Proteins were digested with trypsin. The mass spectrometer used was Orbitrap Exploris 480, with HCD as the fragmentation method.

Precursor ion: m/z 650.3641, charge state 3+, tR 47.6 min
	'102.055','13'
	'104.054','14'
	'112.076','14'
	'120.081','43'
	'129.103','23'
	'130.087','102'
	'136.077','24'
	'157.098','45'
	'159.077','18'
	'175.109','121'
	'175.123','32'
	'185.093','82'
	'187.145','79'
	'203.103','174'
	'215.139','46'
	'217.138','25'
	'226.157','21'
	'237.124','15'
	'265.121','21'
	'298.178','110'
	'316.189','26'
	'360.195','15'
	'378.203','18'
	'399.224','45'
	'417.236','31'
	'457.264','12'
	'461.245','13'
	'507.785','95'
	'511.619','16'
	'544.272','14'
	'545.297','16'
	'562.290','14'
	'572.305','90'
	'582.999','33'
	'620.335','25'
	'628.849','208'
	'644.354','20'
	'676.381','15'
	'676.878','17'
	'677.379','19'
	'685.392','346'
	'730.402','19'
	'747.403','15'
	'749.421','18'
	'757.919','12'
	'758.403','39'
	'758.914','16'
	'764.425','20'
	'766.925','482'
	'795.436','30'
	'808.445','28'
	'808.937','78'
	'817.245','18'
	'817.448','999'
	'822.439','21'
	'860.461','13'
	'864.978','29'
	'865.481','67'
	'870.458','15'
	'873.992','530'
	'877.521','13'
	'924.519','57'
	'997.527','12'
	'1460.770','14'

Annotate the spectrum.
immonium E 102.055, immonium F 120.081, immonium Y 136.077, int AS 159.077, a2 175.109, b2-H2O 185.093, int TI-CO 187.145, b2 203.103, int TI 215.139, int TY-CO 237.124, int TY 265.121, b3-H2O 298.178, b3 316.189, int ITY-H2O 360.195, int ITY 378.203, b4-H2O 399.224, b4 417.236, y9 2+ 507.785, b5-H2O 562.290, y10 2+ 572.305, y15 3+ 582.999, y11-NH3 2+ 620.335, y11 2+ 628.849, prec-H2O 3+ 644.354, y12-H2O 2+ 676.381, y12-NH3 2+ 676.878, y12-NH3 2+ M+1 677.379, y12 2+ 685.392, y13-H2O 2+ 757.919, y7 764.425, y13 2+ 766.925, y14-H2O 2+ 808.445, y14-NH3 2+ 808.937, y14 2+ 817.448, y15-H2O 2+ 864.978, y15-NH3 2+ 865.481, y15 2+ 873.992, y16 2+ 924.519

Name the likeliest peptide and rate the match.
TTITYLLEHLFASAGRR
Posterior probability: 99%
Alternative assignments: nothing close